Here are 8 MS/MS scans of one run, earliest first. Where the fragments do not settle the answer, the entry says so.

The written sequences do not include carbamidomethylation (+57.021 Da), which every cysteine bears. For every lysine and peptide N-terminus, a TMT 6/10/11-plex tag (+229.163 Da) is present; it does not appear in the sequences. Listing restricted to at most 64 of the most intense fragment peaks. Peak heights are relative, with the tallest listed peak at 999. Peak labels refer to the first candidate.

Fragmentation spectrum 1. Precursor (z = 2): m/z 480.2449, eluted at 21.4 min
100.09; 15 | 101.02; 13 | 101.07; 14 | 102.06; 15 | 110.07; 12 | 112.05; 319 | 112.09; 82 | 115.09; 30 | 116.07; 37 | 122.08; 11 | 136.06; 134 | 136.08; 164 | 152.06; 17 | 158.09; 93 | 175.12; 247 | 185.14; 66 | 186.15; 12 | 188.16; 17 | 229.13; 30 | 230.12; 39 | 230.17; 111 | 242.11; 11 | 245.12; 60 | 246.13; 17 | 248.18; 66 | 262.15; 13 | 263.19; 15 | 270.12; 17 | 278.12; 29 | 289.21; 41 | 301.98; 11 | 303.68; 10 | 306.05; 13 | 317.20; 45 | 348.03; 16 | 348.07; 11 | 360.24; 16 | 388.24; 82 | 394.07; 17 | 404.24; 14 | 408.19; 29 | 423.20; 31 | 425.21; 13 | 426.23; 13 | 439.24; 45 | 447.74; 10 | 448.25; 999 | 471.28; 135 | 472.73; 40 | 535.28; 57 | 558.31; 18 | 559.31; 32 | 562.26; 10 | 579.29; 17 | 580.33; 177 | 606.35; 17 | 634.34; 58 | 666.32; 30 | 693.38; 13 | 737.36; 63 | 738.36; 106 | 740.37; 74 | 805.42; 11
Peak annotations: nothing assigned
Likeliest peptide: no peptide assigned

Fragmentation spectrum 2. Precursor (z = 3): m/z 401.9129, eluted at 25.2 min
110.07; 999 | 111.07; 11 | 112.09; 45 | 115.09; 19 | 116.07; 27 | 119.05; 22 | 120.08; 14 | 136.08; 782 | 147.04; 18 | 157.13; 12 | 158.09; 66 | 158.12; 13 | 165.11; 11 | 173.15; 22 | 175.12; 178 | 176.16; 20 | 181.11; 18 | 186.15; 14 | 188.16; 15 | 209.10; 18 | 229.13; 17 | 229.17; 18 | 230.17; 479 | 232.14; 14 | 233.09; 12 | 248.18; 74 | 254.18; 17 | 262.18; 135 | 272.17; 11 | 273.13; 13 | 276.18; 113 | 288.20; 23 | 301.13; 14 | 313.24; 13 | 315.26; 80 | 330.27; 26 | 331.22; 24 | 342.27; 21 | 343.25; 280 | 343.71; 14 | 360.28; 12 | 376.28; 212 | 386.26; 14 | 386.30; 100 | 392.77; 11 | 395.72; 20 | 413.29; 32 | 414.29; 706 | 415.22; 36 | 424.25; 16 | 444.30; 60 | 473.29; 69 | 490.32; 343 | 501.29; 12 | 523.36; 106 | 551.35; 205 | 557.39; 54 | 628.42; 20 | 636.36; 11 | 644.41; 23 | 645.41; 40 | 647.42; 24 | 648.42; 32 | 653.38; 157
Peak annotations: nothing assigned
Likeliest peptide: no peptide assigned

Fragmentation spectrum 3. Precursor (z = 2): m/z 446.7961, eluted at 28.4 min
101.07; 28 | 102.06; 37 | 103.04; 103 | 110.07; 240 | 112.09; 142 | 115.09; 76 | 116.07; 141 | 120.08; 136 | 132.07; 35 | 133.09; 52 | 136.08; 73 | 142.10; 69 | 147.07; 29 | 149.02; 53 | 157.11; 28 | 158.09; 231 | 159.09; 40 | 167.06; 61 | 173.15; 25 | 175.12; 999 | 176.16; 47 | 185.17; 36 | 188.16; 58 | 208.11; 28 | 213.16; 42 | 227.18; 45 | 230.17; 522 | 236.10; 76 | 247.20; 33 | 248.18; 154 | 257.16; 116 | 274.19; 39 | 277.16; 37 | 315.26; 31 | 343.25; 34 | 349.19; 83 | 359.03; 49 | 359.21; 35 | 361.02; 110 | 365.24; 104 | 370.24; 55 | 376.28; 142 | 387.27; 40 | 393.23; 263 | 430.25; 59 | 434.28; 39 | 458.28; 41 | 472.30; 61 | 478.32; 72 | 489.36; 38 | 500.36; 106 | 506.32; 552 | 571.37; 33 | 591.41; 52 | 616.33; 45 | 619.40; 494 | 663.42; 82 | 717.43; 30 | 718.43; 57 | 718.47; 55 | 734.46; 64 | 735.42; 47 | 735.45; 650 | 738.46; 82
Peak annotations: nothing assigned
Likeliest peptide: not identified

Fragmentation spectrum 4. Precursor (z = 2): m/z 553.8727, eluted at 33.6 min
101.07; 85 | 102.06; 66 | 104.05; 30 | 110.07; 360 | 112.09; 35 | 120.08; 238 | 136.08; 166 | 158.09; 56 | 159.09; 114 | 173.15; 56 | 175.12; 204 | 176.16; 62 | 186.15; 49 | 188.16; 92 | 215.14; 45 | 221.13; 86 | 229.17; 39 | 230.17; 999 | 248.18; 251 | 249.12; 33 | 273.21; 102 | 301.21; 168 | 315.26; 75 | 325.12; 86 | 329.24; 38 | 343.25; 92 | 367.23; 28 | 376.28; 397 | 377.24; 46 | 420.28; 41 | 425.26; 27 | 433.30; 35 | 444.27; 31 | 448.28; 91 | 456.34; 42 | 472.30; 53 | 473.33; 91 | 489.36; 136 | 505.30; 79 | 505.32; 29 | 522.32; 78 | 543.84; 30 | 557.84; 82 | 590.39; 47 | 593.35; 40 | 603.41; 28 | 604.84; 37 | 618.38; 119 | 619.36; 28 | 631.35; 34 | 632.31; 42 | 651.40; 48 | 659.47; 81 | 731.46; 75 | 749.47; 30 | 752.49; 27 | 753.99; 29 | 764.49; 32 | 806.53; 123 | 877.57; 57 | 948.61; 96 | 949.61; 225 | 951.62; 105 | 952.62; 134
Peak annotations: nothing assigned
Likeliest peptide: unknown

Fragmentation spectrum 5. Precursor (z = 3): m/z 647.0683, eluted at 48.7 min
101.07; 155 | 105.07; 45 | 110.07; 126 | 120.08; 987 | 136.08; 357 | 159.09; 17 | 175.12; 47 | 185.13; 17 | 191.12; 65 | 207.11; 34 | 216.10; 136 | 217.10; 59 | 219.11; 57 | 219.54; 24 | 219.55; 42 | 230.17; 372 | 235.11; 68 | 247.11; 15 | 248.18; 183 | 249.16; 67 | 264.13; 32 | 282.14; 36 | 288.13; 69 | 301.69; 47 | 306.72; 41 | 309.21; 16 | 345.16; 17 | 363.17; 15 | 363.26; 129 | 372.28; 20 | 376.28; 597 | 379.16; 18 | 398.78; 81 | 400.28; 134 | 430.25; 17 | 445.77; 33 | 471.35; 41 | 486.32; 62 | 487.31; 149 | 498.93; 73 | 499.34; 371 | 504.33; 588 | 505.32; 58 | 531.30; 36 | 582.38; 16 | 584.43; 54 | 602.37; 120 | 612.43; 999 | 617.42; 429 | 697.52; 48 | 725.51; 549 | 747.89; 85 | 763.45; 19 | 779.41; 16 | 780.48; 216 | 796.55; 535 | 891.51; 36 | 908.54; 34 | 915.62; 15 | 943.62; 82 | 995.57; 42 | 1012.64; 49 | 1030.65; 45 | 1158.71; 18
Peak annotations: nothing assigned
Likeliest peptide: unidentified

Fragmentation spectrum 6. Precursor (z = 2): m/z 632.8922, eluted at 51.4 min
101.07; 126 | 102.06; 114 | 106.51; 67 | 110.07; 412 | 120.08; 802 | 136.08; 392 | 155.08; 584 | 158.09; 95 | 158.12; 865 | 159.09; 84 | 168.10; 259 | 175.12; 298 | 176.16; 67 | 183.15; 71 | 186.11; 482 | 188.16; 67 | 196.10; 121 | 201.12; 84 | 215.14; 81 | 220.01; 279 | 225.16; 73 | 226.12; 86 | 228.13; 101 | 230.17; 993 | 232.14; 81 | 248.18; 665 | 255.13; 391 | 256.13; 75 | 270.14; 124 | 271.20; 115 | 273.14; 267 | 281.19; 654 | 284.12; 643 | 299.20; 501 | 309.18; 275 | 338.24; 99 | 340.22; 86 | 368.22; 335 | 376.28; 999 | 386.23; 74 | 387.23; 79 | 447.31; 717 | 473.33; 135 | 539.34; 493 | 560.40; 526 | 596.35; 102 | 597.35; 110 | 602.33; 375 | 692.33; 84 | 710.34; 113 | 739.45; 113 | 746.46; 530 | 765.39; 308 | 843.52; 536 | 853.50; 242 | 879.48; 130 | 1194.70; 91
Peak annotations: nothing assigned
Likeliest peptide: none found

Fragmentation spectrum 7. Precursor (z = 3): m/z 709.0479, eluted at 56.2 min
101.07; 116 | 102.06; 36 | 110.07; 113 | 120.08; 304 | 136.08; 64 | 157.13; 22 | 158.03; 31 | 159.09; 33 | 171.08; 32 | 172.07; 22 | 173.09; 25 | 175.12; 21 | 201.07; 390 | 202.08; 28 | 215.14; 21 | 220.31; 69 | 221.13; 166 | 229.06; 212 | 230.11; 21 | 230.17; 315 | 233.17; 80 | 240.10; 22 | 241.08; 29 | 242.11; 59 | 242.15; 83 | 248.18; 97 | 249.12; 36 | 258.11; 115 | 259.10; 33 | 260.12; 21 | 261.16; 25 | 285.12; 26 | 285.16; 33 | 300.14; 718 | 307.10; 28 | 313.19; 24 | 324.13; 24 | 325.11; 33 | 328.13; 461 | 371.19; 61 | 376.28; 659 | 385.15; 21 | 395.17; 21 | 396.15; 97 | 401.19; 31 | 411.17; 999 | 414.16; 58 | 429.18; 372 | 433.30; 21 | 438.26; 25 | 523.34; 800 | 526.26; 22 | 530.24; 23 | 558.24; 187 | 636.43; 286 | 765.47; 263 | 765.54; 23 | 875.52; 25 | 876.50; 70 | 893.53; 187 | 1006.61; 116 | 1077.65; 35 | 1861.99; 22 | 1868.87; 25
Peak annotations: nothing assigned
Likeliest peptide: no reliable match

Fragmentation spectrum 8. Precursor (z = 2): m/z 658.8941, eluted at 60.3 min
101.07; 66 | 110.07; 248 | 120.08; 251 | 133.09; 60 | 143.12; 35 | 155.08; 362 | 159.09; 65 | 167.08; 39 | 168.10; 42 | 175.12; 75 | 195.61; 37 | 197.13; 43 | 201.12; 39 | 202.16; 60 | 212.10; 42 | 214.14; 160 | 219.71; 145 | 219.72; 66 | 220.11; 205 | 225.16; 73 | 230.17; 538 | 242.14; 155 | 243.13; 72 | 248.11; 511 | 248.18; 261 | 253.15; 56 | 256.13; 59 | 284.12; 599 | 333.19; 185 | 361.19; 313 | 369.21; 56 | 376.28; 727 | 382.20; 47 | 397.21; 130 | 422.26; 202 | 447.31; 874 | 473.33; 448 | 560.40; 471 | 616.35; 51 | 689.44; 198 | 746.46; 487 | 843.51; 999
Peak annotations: nothing assigned
Likeliest peptide: no peptide assigned

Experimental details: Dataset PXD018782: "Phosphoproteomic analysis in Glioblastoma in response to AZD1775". The origin of the sample is Homo sapiens. Protease: trypsin. Frag. method: HCD.